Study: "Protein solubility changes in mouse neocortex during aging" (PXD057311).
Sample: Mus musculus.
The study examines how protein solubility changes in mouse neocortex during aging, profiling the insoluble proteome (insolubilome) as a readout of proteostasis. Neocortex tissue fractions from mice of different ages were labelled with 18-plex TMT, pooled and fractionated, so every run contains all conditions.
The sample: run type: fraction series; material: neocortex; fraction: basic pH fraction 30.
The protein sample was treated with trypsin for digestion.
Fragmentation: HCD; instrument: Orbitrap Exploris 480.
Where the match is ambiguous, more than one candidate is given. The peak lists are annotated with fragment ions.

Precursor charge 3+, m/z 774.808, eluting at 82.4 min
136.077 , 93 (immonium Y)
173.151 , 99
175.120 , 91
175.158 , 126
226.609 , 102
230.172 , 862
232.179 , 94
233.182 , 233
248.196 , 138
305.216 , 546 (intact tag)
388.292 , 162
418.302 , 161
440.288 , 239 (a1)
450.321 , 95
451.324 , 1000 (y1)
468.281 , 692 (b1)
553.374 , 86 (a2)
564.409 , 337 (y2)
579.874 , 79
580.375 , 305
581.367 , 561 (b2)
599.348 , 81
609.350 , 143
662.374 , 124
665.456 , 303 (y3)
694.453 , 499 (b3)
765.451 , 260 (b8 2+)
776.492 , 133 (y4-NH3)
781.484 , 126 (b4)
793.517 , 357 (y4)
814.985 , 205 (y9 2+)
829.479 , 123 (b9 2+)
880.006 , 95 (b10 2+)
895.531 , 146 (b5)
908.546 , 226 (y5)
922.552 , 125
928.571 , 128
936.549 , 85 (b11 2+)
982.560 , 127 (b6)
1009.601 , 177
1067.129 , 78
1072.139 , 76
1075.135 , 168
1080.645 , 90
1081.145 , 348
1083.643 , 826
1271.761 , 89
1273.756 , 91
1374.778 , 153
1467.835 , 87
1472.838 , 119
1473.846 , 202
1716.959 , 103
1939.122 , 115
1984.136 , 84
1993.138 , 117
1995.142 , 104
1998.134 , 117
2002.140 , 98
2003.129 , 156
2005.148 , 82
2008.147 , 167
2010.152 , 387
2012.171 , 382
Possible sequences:
1. (tmtpro)-YLISNSK(tmtpro)DQTIK(tmtpro) (99%)
Calculated monoisotopic mass: 2321.3776 Da | Cleavages seen: 11 of 11 | Species: Mus musculus | Order not fixed by the main ion series: none